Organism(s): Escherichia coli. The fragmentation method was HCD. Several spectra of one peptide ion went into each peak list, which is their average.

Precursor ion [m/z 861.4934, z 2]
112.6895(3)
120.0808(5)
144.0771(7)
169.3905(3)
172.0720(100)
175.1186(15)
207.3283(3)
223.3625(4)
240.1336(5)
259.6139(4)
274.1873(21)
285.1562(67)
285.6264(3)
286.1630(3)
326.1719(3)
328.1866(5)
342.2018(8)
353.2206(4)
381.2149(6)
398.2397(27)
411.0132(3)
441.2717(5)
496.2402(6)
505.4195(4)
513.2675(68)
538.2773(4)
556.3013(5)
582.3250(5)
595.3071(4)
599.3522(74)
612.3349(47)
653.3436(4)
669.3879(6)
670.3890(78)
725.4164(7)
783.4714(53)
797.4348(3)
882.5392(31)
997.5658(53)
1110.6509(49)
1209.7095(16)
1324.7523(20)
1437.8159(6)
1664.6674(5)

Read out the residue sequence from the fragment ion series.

A neutral mass of 1720.972 Da follows from the precursor at m/z 861.4934 with charge 2+.

y series, C-terminal end first, starting from the mass of water plus a proton (19.018):
y1 175.1186: +156.1008 = R
y2 274.1873: +99.0687 = V
y ion 599.3522: +325.1649 = a gap of unknown composition
y ion 670.3890: +71.0368 = A
y ion 783.4714: +113.0824 = L/I
y ion 882.5392: +99.0678 = V
y ion 997.5658: +115.0266 = D
y ion 1110.6509: +113.0851 = L/I
y ion 1209.7095: +99.0586 = V
y ion 1324.7523: +115.0428 = D
Difference between MH+ and the last y ion: 397.23 = a gap of unknown composition

From a start of one proton (1.007), the b ions read from the N-terminal end:
b ion 172.0720: +171.0647 = a gap that may be G + N (this step gives no order)
b ion 285.1562: +113.0842 = L/I
b ion 398.2397: +113.0835 = L/I
b ion 513.2675: +115.0278 = D
b ion 612.3349: +99.0674 = V
b ion 725.4164: +113.0815 = L/I

From these steps alone: [171.0647]LLDVLDVLA[325.1649]VR. L = Leu or Ile.

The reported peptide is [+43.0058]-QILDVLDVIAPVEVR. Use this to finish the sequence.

Gap 171.0647 -> [+43.0058]-Q (171.064)
Gap 325.1649 -> PVE (325.164)
The peptide's calculated mass is 1720.972 Da.

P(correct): 99%
What each peak is:
172.0720,b1
670.3890,y6
599.3522,y5
513.2675,b4
285.1562,b2
783.4714,y7
997.5658,y9
1110.6509,y10
612.3349,b5
882.5392,y8
398.2397,b3
274.1873,y2
1324.7523,y12
1209.7095,y11
175.1186,y1
342.2018,int(ILD)
725.4164,b6
144.0771,a1
496.2402,b4-NH3
1437.8159,y13
381.2149,b3-NH3
328.1866,int(LDV)
441.2717,int(ILDV)
582.3250,y5-NH3
595.3071,b5-NH3
326.1719,int(PVE)
286.1630,b2 isotope